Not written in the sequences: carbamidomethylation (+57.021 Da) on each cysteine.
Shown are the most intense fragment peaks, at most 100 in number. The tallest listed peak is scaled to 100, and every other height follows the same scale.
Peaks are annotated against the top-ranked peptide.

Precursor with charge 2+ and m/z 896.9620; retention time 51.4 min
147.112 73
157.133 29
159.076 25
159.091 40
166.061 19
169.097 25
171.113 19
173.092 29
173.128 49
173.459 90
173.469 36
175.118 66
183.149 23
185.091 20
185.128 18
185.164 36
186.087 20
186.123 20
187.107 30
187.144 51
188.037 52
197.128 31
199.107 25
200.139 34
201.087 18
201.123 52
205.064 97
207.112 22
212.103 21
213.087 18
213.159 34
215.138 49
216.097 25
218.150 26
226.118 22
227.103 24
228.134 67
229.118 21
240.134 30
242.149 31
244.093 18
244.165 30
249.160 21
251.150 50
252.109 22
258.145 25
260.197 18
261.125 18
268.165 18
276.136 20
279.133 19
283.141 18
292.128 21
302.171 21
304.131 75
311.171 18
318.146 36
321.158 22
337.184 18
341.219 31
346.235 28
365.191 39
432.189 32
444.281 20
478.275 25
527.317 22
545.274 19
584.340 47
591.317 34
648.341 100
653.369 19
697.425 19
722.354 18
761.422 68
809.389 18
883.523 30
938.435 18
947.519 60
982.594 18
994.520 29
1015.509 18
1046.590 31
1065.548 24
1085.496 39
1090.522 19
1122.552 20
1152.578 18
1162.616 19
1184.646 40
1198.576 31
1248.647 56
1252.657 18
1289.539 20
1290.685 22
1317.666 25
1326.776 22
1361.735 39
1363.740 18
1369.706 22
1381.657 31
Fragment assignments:
y1 147.112
b2 205.064
b3-CH4SO 240.134
int(LGP) 268.165
a3 276.136
b3 304.131
int(VQL) 341.219
b4 432.189
y5-CH4SO 527.317
b5 545.274
y6-CH4SO 584.340
y5 591.317
y6 648.341
y7-CH4SO 697.425
y7 761.422
y9-CH4SO 883.523
y9 947.519
y10-CH4SO 982.594
y10 1046.590
y12-CH4SO 1184.646
y12 1248.647
y13 1361.735
Candidate sequences:
1. GM(+15.99)VQLSDVSVLGPM(+15.99)VTK | 99%
PTMs: oxidation on M2 and oxidation on M14
Chemical formula: C76H133N19O26S2
Monoisotopic mass: 1791.9111 Da
Explained intensity: 31%
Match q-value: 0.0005
Stretches of unproven order: G1-M2, S6-D7, S9-V10, P13-T16

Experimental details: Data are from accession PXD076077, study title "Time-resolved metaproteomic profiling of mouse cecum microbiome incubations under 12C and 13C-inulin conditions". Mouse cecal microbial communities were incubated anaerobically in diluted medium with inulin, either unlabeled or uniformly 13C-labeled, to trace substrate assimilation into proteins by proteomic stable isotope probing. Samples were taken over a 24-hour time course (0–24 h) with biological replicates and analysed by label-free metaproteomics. Proteolysis: trypsin. Instrument: Orbitrap Fusion; fragmentation: HCD.